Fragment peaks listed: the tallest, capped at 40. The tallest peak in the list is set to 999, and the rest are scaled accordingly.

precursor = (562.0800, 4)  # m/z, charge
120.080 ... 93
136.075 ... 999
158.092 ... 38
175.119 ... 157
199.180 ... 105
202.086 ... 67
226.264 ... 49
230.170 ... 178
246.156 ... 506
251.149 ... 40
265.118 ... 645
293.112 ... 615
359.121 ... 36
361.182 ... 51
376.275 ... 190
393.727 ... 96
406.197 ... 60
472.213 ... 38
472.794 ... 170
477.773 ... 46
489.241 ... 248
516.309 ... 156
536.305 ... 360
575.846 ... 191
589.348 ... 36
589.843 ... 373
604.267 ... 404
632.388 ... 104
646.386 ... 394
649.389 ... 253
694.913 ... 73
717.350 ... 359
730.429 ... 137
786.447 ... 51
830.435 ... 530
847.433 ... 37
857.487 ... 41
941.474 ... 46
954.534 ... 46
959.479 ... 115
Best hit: (+229.16)-EK(+229.16)LDSFLPAHLC(+57.02)K(+229.16)
Certainty: 99%
Runners-up: none found
Mods: a TMT 6/10/11-plex tag on the N-terminus, a TMT 6/10/11-plex tag on K2, carbamidomethylation on C12 and a TMT 6/10/11-plex tag on K13; Elemental formula: C94[13C]12H172N21[15N]3O26S; Share of listed intensity explained: 33%; Backbone bonds with an ion: 9 of 12
Fragment ions: 120.080 Imm-F, 230.170 tag ion, 376.275 y1, 393.727 y4 2+, 472.794 b4 2+, 477.773 y6 2+, 516.309 b5 2+, 536.305 y2, 589.843 b6 2+, 646.386 b7 2+, 649.389 y3, 694.913 b8 2+, 730.429 b9 2+, 786.447 y4, 857.487 y5, 954.534 y6

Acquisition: The origin of the sample is Homo sapiens. Protease used: trypsin. Fragmentation was carried out by HCD, with Orbitrap Fusion as the instrument.